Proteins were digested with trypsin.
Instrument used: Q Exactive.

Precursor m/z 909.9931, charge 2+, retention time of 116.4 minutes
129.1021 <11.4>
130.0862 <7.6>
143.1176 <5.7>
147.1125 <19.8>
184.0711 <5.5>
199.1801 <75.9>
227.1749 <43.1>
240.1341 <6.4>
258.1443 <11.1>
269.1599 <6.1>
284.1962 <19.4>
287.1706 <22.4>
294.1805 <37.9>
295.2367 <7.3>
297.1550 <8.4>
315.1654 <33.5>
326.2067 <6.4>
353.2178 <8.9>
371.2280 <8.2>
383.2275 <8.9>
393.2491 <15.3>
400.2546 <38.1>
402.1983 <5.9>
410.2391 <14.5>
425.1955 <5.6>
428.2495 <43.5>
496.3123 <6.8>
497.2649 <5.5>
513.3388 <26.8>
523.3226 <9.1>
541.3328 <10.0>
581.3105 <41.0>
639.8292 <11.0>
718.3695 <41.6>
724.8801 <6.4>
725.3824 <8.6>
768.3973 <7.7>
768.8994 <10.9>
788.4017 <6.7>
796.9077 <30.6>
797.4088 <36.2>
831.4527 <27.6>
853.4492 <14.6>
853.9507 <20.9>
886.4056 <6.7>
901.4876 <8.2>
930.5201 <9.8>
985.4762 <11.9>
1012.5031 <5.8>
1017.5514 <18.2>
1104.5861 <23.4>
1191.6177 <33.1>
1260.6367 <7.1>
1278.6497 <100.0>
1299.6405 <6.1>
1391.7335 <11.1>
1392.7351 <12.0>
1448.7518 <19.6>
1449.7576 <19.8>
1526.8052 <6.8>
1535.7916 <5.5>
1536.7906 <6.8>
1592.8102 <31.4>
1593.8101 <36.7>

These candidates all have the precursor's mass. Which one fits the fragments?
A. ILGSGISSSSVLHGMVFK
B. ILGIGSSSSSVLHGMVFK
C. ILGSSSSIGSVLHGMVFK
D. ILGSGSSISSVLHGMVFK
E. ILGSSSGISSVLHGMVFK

Answer: A, ILGSGISSSSVLHGMVFK. How many b and y ions match? 25 for A, 20 for B, 18 for C, 21 for D and 19 for E.

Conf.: near certain, 99%
Ion assignments: y_1-H2O 129.1021, y_1-NH3 130.0862, y_1 147.1125, a_2 199.1801, b_2 227.1749, internal-LGS-H2O 240.1341, internal-LGS 258.1443, b_3 284.1962, y_2 294.1805, internal-LGSG 315.1654, b_4-H2O 353.2178, b_4 371.2280, y_3 393.2491, a_5 400.2546, b_5-H2O 410.2391, internal-HGMV 425.1955, b_5 428.2495, a_6 513.3388, b_6-H2O 523.3226, b_6 541.3328, y_5 581.3105, y_12(2+) 639.8292, y_6 718.3695, y_14(2+) 724.8801, y_14(2+) isotope 725.3824, y_15(2+) 768.3973, y_15(2+) isotope 768.8994, y_16-NH3(2+) 788.4017, y_16(2+) 796.9077, y_16(2+) isotope 797.4088, y_7 831.4527, y_17(2+) 853.4492, y_17(2+) isotope 853.9507, y_8 930.5201, y_9 1017.5514, y_10 1104.5861, y_11 1191.6177, y_12-H2O 1260.6367, y_12 1278.6497, y_13 1391.7335, y_13 isotope 1392.7351, y_14 1448.7518, y_14 isotope 1449.7576, y_15 1535.7916, y_15 isotope 1536.7906, y_16 1592.8102, y_16 isotope 1593.8101